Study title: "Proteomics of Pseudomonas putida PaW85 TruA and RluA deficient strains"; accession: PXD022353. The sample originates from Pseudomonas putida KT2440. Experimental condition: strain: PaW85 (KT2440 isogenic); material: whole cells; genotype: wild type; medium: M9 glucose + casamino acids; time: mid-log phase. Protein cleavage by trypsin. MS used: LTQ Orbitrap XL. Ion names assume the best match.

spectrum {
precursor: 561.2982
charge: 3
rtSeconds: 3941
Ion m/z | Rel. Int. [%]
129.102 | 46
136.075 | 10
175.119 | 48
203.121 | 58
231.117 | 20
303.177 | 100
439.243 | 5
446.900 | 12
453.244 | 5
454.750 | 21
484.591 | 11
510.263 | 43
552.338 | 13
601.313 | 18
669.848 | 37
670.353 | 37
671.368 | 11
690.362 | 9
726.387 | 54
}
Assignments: y1+ +R (175.119), y2+ +Q (303.177), y10++ (601.313), y11++ +H (669.848), y11+++ (446.900), y12++ +L (726.387), y12+++ (484.591), b2+ +MV (231.117), b8++ (454.750), b12++ (690.362), a2+ (203.121), y11++ isotope (670.353)
Best match: MVLHVDRGDKLDQR (confidence 90%)
Modifications: none
Formula: C70H120N24O22S
Calculated mass: 1680.8730 Da
Precursor error: -0.1 ppm
Matched intensity: 76%
Bond coverage: 6 of 13
Species: Pseudomonas putida
Measured neutral mass: 1680.873 Da
Residues the ladder does not order: M1-V2, V5-G8, D9-D12